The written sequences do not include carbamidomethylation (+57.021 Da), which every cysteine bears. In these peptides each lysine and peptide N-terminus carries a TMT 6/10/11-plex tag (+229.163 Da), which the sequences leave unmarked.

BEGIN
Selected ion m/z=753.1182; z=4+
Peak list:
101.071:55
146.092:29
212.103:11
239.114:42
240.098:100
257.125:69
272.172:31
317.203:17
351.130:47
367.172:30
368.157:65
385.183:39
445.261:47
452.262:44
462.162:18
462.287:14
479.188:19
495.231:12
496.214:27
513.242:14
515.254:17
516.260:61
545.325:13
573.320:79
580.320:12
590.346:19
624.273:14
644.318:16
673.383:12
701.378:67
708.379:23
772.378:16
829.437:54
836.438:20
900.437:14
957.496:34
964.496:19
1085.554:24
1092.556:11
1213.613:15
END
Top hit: SQQQQQQQQQQQQQQQQQPM[+15.9949]PR
Confidence: firm
Calculated mass: 3008.4434 Da; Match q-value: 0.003; Protein: Nuclear receptor corepressor 2 (NCOR2, Q9Y618); Residues: 493-514
Labelled peaks: y2 (272.17), y4 (516.26), y5 (644.32), y6 (772.38), y7 (900.44), b1 (317.20), b2 (445.26), b3 (573.32), b4 (701.38), b5 (829.44), b6 (957.50), b7 (1085.55), b8 (1213.61), y4-CH4SO (452.26), y5-CH4SO (580.32), y6-CH4SO (708.38), y7-CH4SO (836.44), y8-CH4SO (964.50), y9-CH4SO (1092.56), a3 (545.33), a4 (673.38), internal QQQ (385.18), internal QQQQ (513.24), Imm-Q (101.07)

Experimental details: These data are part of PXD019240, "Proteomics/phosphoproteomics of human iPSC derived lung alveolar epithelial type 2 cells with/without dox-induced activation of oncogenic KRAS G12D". Sample source (organism): Homo sapiens. Conditions of this sample: strain: iPSC line with NKX2-1 GFP and SFTPC tdTomato reporters; material: iPSC-derived alveolar epithelial type 2 cells; genotype: doxycycline-inducible KRAS G12D in AAVS1; extract: phosphopeptide enrichment; tmt mix: doxycycline vs vehicle. Proteins were digested with trypsin. The data come from Q Exactive HF-X. The peak lists were processed by MaxQuant, which moves fragments of known charge to their 1+ m/z.